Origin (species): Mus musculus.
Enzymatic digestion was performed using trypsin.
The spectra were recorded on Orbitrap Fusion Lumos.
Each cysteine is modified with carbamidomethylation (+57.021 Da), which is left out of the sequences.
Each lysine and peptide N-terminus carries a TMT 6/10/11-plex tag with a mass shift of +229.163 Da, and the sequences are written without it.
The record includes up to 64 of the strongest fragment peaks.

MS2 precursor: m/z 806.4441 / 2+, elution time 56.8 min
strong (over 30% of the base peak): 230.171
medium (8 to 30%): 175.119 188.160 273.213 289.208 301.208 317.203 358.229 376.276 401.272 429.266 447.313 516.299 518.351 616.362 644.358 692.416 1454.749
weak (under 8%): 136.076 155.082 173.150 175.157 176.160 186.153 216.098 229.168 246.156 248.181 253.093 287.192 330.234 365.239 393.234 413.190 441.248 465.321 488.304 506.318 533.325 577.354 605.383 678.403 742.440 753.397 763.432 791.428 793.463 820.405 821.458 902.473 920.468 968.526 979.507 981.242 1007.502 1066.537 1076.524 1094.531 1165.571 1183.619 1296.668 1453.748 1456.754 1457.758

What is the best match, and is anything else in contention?
AGASQFESSAAK (confident)

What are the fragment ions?
216.098 (internal-SQ), 230.171 (cleaved tag), 273.213 (a1), 301.208 (b1), 330.234 (a2), 358.229 (b2), 376.276 (y1), 401.272 (a3), 429.266 (b3), 447.313 (y2), 488.304 (a4), 516.299 (b4), 518.351 (y3), 605.383 (y4), 616.362 (a5), 644.358 (b5), 692.416 (y5), 763.432 (a6), 791.428 (b6), 821.458 (y6), 920.468 (b7), 968.526 (y7), 979.507 (a8), 1007.502 (b8), 1066.537 (a9), 1076.524 (b9-H2O), 1094.531 (b9), 1165.571 (b10), 1183.619 (y9)

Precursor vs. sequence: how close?
From the calculated m/z, 806.4408, an error of +4.1 ppm follows.